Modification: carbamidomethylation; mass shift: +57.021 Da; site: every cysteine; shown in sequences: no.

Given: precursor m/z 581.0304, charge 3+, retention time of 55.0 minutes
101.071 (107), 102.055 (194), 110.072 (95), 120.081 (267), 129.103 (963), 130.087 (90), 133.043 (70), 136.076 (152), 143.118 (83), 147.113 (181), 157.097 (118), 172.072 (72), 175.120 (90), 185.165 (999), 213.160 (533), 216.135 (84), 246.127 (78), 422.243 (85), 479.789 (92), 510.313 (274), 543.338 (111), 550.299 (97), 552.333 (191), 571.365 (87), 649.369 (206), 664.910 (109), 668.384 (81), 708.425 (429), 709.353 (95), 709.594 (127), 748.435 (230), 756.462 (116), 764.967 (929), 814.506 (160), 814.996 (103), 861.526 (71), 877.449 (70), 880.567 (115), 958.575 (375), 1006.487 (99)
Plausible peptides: not identified

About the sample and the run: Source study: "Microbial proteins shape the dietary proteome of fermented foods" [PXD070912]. Conditions of this sample: material: tempeh; extract: SDS lysate, S-Trap tryptic peptides. Proteins were proteolysed with trypsin. Spectra from Orbitrap Exploris 480, fragmentation method HCD.